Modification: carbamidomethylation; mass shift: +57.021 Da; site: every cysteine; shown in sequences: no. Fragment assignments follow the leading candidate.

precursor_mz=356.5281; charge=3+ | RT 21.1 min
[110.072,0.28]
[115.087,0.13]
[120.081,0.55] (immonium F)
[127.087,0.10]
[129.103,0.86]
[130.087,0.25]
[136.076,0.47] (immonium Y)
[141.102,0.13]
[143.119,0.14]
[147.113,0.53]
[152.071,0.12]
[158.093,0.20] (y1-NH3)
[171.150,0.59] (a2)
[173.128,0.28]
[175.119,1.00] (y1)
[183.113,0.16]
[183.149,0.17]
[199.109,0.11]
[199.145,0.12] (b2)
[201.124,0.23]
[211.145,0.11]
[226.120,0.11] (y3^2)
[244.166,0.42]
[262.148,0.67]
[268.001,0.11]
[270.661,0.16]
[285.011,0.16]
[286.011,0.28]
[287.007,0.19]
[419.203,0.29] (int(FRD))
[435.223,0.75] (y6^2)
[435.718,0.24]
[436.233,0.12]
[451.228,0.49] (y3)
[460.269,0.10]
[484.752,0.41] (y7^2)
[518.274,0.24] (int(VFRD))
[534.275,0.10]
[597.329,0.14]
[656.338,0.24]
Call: VVFRDP[Oxidation]YR, about even

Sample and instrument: In terms of species, the sample is from Homo sapiens. Anti-Flag immunoprecipitation with Flag peptide elution, SDS-PAGE with Coomassie staining, in-gel trypsin digestion (GluC for the kinase assay), LC-MS/MS on an Orbitrap Elite. Protein digestion was performed with trypsin. Setup: LTQ Orbitrap Elite, HCD.